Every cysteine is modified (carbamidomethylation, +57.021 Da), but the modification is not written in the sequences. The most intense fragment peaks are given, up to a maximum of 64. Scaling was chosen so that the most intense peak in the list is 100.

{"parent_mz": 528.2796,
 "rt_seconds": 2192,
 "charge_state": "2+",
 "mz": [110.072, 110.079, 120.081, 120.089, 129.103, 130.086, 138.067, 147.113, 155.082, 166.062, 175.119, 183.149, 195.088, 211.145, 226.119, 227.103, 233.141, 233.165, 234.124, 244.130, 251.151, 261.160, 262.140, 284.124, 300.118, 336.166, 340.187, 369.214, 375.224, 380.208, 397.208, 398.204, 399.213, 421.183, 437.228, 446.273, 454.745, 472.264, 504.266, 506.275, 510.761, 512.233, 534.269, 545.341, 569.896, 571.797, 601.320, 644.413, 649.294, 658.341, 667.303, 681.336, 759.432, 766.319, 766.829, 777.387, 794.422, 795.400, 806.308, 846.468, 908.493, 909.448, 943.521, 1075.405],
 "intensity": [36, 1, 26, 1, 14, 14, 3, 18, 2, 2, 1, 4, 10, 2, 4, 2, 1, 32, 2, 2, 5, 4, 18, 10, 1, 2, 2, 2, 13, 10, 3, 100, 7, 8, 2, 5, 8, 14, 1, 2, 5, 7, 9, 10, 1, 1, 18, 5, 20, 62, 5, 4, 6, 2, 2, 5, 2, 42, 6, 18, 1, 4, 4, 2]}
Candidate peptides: {"FLHGPELDK": 0.99}
PTMs: none | Formula: C49H74N12O14 | Error: -0.1 ppm | Bonds covered: 8 of 8 | Organism: Homo sapiens | Measured neutral mass: 1054.545 Da | Residues whose order the peaks leave open: none
Peak annotations:
mz,ion
147.113,y1+
262.140,y2+
375.224,y3+
504.266,y4+
601.320,y5+
658.341,y6+
795.400,y7+
398.204,y7++
908.493,y8+
454.745,y8++
261.160,b2+
681.336,b6+
794.422,b7+
909.448,b8+
129.103,y1-H2O+
130.086,y1-NH3+
244.130,y2-H2O+
777.387,y7-H2O+
380.208,b3-H2O+
437.228,b4-H2O+
233.165,a2+
155.082,internal GP
195.088,internal HG
227.103,internal PE
251.151,internal LH
284.124,internal GPE
340.187,internal PEL
397.208,internal GPEL
421.183,internal HGPE
110.072,H immonium
120.081,F immonium

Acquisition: Biological source: Homo sapiens. Tandem mass spectra were obtained by HCD.